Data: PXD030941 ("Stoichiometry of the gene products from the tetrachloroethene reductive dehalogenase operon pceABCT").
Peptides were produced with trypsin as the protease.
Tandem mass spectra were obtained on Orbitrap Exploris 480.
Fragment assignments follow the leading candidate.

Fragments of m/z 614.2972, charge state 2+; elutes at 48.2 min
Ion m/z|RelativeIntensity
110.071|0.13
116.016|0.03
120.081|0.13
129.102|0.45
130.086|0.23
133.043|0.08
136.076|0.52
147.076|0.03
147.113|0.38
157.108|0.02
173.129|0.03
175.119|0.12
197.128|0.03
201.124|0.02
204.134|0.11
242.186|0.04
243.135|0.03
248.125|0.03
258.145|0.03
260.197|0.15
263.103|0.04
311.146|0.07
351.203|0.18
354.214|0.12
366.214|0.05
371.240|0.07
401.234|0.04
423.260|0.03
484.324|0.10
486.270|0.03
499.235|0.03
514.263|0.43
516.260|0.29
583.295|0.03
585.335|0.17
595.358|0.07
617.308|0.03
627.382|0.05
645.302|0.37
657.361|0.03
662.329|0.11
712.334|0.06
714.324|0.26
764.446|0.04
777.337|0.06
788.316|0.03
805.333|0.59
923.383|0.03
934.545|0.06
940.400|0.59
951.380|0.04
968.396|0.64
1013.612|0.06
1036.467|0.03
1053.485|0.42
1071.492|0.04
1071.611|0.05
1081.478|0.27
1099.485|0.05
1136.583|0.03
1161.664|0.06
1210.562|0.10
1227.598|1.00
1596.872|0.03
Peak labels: 129.10 = y1-18, 130.09 = y1-17, 133.04 = C(cam) immonium, 136.08 = Y immonium, 147.11 = y1, 242.19 = y2-18, 260.20 = y2, 401.23 = b3, 423.26 = y3, 499.24 = b4-17, 516.26 = b4, 583.30 = y4, 617.31 = a5, 645.30 = b5, 712.33 = y5, 777.34 = a6, 805.33 = b6, 940.40 = a7, 968.40 = b7, 1053.49 = a8, 1071.49 = y8, 1081.48 = b8
Interpretation: RMIDEC[+57.0215]YLK - 99%
PTMs: carbamidomethylation on C6
Calculated monoisotopic mass: 1226.5788 Da
Backbone bonds with an ion: 7 of 8
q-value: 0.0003
Precursor neutral mass: 1226.580 Da
Stretches of unproven order: M2-I3